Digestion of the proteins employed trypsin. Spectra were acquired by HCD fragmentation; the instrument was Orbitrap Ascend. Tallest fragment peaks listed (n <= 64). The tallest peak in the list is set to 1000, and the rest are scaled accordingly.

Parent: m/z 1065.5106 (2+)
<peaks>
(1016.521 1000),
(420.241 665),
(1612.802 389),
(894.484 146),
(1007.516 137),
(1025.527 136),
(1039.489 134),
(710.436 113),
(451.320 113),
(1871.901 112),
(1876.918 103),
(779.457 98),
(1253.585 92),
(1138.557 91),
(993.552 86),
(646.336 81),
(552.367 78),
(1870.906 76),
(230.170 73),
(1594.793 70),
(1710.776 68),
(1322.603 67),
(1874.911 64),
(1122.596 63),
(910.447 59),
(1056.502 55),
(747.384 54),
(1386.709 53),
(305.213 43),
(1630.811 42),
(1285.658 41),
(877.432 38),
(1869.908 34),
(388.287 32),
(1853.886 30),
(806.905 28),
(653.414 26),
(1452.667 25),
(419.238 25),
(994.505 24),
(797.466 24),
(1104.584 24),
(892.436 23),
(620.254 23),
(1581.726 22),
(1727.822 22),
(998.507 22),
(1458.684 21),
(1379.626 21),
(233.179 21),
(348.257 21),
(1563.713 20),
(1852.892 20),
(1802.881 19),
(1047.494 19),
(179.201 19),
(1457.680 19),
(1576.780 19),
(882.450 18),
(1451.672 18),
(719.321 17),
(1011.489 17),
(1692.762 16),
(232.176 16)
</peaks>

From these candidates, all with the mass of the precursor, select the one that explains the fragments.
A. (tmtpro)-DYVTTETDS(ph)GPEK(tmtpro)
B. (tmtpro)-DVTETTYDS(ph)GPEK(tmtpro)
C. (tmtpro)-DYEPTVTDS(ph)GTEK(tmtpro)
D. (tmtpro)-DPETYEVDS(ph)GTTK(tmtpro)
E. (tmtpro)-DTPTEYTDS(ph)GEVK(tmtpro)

(tmtpro)-DPETYEVDS(ph)GTTK(tmtpro), labeled D. Matched b and y ions by option: 3 for A, 3 for B, 4 for C, 13 for D and 4 for E.

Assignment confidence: confident
Identified fragments: 1016.521: p-H3PO4 2+, 420.241: b1, 1612.802: y12-H3PO4, 894.484: y6-H3PO4, 1039.489: b6, 710.436: y4, 451.320: y1, 779.457: y5-H3PO4, 1253.585: b8, 1138.557: b7, 993.552: y7-H3PO4, 646.336: b3, 552.367: y2, 1710.776: y12, 1322.603: b9-H3PO4, 1122.596: y8-H3PO4, 910.447: b5, 1056.502: p-H2O 2+, 747.384: b4, 1386.709: y10-H3PO4, 305.213: intact tag, 1285.658: y9-H3PO4, 877.432: y5, 806.905: y12-H3PO4 2+, 653.414: y3, 892.436: b5-H2O, 620.254: PETYE internal, 1581.726: b12-H3PO4, 1379.626: b10-H3PO4, 882.450: a5, 719.321: PETYEV internal, 1011.489: a6, 1692.762: y12-H2O